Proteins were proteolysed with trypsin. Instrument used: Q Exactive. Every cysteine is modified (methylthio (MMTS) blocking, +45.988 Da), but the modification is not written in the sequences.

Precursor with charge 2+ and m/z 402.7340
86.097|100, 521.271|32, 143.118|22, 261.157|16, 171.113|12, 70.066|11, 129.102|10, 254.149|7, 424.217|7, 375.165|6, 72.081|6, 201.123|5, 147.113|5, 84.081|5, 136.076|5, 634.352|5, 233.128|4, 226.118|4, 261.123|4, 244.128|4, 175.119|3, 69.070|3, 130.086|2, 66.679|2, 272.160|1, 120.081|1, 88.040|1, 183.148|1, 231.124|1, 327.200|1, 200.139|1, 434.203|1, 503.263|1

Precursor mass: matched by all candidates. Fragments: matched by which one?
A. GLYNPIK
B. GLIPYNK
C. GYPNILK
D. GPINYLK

GLIPYNK, listed as B. Matches (b and y ions) = 3 for A, 6 for B, 1 for C and 1 for D.

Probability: 0.99
Assignments: y1 +K = 147.113; y2 +N = 261.157; y3 +Y = 424.217; y4 +P = 521.271; y5 +I = 634.352; b2 +GL = 171.113; y1-H2O = 129.102; y1-NH3 = 130.086; y2-NH3 = 244.128; y4-H2O = 503.263; a2 = 143.118; internal PY-CO = 233.128; internal PY = 261.123; internal PYN = 375.165; immonium P = 70.066; immonium K-NH3 = 84.081; immonium L/I = 86.097; immonium Y = 136.076